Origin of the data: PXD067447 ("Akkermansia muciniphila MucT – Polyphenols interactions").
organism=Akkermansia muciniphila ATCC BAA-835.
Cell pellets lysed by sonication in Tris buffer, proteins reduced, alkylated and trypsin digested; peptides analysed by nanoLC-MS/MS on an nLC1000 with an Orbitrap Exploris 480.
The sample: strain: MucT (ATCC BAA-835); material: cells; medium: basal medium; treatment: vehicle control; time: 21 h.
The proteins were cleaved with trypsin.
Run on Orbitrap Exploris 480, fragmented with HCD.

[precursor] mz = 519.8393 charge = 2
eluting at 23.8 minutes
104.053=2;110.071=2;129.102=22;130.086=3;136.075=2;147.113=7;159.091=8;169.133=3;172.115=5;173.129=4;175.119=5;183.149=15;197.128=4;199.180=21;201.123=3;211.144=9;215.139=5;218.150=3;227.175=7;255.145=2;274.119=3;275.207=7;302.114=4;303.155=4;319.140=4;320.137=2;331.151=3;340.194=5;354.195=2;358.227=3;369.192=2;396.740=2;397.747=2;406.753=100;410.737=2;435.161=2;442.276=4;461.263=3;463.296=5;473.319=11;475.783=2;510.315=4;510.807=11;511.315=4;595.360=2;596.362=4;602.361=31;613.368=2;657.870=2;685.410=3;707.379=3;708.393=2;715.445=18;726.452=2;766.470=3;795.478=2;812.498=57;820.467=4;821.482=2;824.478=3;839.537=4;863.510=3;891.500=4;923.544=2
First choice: LLPLEGKLR (confidence 75%); or ILPLEGKLR (confidence 20%)
Observed mass: 1037.664 Da
Labelled peaks, assuming the first: y1 (175.119); internal LP-CO (183.149); a2 (199.180); internal LP (211.144); b2 (227.175); y6++ (358.227); y7-H2O++ (397.747); y7++ (406.753); y8++ (463.296); y4 (473.319); y5 (602.361); y6 (715.445); y7-NH3 (795.478); y7 (812.498)